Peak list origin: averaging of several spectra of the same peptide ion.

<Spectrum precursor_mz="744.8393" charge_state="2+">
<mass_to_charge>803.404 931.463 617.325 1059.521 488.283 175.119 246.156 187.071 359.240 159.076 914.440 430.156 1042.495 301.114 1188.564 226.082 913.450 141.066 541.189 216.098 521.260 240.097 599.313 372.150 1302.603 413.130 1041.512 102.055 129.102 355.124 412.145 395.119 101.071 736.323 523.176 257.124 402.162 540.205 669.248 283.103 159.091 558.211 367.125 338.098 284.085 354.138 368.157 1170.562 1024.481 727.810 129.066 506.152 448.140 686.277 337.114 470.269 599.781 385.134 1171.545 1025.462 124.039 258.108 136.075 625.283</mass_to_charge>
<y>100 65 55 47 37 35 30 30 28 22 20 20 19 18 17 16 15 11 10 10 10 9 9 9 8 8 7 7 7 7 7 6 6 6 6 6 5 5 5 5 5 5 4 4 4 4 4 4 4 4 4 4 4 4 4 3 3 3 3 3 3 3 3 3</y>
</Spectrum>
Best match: GENEQQWEELAR (99%)
Modified residues: none
Calculated monoisotopic mass: 1487.6641 Da
Matched intensity: 86%
Backbone bonds with an ion: 10 of 11
Source protein: NAD-dependent dihydropyrimidine dehydrogenase subunit PreA (preA, P25889)
Position in protein: 110-121
Taxon: Escherichia coli
Peak labels: 175.12: y1, 246.16: y2, 359.24: y3, 488.28: y4, 617.33: y5, 803.40: y6, 931.46: y7, 1059.52: y8, 1188.56: y9, 1302.60: y10, 187.07: b2, 301.11: b3, 430.16: b4, 558.21: b5, 686.28: b6, 470.27: y4-18, 599.31: y5-18, 913.45: y7-18, 914.44: y7-17, 1041.51: y8-18, 1042.50: y8-17, 521.26: y8-18(2+), 1170.56: y9-18, 1171.55: y9-17, 283.10: b3-18, 284.09: b3-17, 412.15: b4-18, 413.13: b4-17, 540.21: b5-18, 541.19: b5-17, 669.25: b6-17, 159.08: a2, 402.16: a4, 736.32: precursor-17(2+), 240.10: int EQ-18, 257.12: int QQ, 258.11: int EQ, 354.14: int NEQ-18, 372.15: int NEQ, 101.07: immonium Q, 102.06: immonium E, 159.09: immonium W

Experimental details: The sample is from Escherichia coli. How were the ions fragmented? By HCD.